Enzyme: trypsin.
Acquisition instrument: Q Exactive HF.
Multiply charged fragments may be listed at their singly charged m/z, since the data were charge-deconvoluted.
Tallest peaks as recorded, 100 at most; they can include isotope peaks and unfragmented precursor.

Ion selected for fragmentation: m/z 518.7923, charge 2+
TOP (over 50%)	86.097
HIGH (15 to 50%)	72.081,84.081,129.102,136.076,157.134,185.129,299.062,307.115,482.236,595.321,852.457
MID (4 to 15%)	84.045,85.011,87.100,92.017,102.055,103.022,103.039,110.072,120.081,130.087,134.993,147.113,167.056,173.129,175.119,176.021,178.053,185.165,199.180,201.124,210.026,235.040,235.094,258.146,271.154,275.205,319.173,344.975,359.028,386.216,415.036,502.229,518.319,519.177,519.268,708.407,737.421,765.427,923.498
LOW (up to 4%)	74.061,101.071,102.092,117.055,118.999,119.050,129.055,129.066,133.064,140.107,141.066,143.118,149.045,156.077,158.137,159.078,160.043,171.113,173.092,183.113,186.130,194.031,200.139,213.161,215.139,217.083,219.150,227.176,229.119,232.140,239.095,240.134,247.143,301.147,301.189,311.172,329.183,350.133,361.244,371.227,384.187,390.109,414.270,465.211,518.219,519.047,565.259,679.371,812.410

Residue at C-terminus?
R (arginine).

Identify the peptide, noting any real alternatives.
LASGLLYSGR
Assignment confidence: 99%
Also possible: nothing close

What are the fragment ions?
86.097 -> immonium L/I | 157.134 -> a2 | 852.457 -> y8 | 595.321 -> y5 | 185.129 -> b2 | 482.236 -> y4 | 136.076 -> immonium Y | 175.119 -> y1 | 765.427 -> y7 | 923.498 -> y9 | 258.146 -> int(SGL) | 199.180 -> int(LL-CO) | 319.173 -> y3 | 87.100 -> immonium L/I iso1 | 708.407 -> y6 | 240.134 -> int(SGL-H2O) | 329.183 -> b4 | 159.078 -> int(AS) | 301.189 -> a4 | 171.113 -> int(GL) | 227.176 -> int(LL) | 158.137 -> a2 iso1 | 371.227 -> int(SGLL) | 141.066 -> int(AS-H2O) | 465.211 -> y4-NH3 | 232.140 -> y2 | 143.118 -> int(GL-CO) | 311.172 -> b4-H2O | 186.130 -> b2 iso1

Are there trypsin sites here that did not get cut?
None present.

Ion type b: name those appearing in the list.
b2 and b4.

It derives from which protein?
LSM complex subunit LSM6 (LSM6, Q06406, Saccharomyces cerevisiae), residues 28 to 37.

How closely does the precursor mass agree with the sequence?
The computed m/z is 518.7929; the error is therefore -1.2 ppm.